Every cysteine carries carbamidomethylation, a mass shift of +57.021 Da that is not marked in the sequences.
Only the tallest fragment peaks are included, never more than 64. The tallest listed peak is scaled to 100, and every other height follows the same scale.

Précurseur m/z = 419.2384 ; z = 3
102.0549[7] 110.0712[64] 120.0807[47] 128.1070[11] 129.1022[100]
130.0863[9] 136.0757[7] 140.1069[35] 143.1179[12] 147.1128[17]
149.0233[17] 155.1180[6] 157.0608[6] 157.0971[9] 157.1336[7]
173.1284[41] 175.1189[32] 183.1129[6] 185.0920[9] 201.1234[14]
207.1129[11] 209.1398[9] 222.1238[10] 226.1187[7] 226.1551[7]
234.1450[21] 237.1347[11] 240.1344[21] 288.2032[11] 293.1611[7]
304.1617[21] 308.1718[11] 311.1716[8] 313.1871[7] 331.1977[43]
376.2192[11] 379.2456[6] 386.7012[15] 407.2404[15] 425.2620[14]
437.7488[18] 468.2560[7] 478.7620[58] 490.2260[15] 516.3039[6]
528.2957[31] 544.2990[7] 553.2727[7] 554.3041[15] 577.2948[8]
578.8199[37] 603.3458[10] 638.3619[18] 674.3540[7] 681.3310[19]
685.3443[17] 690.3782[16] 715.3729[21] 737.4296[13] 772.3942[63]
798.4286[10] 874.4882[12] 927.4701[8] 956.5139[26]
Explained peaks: 175.12: y1 +R | 304.16: y2 +E | 490.23: y4 +GE | 715.37: y6 +PK | 772.39: y7 +G | 386.70: y7^2 | 956.51: y8 +K[Propionyl] | 478.76: y8^2 | 528.30: y9^2 +V | 578.82: y10^2 +T | 201.12: b2 +VT | 183.11: b2-H2O | 234.15: b4-NH3^2 | 173.13: a2 | 102.05: imm E
Proposed sequence: VTVK[Propionyl]GPKGEER
Assignment confidence: very likely, 90%
Intensity explained: 35%; Neutral mass: 1254.693 Da

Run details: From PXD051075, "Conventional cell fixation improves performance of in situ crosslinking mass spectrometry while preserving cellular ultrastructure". Species in the dataset: Escherichia coli and Homo sapiens. The enzyme used for digestion was trypsin. Acquisition: HCD on Orbitrap Eclipse.